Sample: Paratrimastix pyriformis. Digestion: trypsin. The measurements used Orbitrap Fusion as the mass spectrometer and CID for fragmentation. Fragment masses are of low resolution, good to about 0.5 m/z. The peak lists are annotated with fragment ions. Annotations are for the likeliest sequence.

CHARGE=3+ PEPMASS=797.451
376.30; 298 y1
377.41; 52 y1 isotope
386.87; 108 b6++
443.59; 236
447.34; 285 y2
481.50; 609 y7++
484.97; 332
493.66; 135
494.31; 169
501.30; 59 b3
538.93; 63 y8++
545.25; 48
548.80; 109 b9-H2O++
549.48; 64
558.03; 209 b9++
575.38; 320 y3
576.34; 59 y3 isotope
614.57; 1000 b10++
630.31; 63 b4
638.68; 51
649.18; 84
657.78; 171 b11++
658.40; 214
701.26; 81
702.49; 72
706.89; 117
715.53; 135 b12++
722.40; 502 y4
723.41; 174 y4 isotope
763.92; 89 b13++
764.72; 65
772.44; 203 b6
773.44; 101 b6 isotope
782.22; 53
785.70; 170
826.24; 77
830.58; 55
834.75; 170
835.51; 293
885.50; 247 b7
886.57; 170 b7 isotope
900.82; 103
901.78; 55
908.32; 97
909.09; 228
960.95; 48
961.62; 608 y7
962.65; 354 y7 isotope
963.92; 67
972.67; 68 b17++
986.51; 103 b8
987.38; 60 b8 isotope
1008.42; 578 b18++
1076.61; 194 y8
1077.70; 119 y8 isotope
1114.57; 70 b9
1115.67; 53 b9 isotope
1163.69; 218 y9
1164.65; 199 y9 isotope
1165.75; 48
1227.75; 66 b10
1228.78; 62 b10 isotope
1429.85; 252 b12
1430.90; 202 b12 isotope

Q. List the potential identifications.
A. (+229.16)-SAIEAALTQLSDPAAFQAK(+229.16), probability 99%